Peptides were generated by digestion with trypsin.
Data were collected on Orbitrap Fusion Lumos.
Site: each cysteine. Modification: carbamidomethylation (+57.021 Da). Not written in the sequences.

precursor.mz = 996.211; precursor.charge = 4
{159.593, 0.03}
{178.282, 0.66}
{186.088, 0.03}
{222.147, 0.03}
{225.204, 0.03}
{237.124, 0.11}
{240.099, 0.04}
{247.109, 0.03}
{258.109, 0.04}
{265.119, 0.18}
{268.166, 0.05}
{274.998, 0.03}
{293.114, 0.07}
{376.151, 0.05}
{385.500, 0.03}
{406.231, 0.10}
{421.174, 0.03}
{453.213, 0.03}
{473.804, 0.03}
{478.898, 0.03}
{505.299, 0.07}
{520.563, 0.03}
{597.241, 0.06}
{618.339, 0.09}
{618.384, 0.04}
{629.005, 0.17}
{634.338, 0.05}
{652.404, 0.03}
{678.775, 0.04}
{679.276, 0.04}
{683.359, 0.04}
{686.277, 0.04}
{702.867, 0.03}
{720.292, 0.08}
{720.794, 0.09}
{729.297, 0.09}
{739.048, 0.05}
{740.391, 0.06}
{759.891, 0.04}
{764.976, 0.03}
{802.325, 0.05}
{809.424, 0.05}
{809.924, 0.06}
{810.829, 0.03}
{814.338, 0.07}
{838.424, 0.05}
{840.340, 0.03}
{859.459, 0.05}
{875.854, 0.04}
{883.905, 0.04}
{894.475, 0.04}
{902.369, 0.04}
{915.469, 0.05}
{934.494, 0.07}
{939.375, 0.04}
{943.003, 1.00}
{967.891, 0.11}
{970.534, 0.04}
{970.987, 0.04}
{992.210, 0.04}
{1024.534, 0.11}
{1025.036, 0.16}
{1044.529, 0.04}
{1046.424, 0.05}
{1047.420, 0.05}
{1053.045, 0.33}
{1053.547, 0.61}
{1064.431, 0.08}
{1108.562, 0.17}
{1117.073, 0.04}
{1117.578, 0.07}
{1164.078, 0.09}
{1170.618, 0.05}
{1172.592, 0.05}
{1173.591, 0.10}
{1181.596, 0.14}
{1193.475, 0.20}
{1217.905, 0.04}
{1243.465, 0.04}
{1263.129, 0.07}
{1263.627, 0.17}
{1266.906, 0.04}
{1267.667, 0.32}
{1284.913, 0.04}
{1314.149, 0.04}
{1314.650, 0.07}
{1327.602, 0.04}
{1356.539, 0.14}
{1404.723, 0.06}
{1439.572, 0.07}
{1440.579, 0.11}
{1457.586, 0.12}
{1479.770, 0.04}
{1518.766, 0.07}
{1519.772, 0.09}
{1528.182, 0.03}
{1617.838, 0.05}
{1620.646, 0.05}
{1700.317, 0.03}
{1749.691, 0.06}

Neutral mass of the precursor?
The m/z less the proton mass (1.00728), all multiplied by 4, is 3980.815 Da.

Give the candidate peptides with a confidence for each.
GICSMHGASYEYTYEQGYPAVVNHPAETNHLVSTAK
Match confidence: very strong, 99%
Other contenders: -

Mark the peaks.
406.231 y4+, 505.299 y5+, 618.384 y6+, 970.534 y9+, 1170.618 y11+, 1267.667 y12+, 634.338 y12++, 1404.723 y13+, 702.867 y13++, 1518.766 y14+, 759.891 y14++, 1617.838 y15+, 809.424 y15++, 894.475 y17++, 943.003 y18++, 629.005 y18+++, 1024.534 y19++, 683.359 y19+++, 1053.045 y20++, 1117.073 y21++, 1181.596 y22++, 1263.129 y23++, 1217.905 y33+++, 686.277 b6+, 814.338 b8+, 1064.431 b10+, 1193.475 b11+, 597.241 b11++, 1356.539 b12+, 678.775 b12++, 1457.586 b13+, 729.297 b13++, 1620.646 b14+, 810.829 b14++, 1749.691 b15+, 939.375 b16++, 967.891 b17++, 934.494 y18-NH3++, 1044.529 y20-NH3++, 1108.562 y21-NH3++, 1172.592 y22-H2O++, 1046.424 b10-H2O+, 1439.572 b13-H2O+, 720.292 b13-H2O++, 186.088 QG internal, 237.124 YT-CO internal, 240.099 EQ-H2O internal, 247.109 YT-H2O internal, 258.109 EQ internal, 265.119 YT internal, 268.166 PAV internal, 293.114 YE internal, 421.174 YEQ internal, 618.339 PAVVNH internal, 679.276 b12++ isotope, 720.794 b13-H2O++ isotope, 809.924 y15++ isotope, 1025.036 y19++ isotope, 1047.420 b10-H2O+ isotope, 1053.547 y20++ isotope, 1117.578 y21++ isotope, 1263.627 y23++ isotope, 1440.579 b13-H2O+ isotope, 1519.772 y14+ isotope

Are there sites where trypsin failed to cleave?
Zero.

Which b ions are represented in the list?
b6, b8, b10, b11, b12, b13, b14, b15, b16 and b17.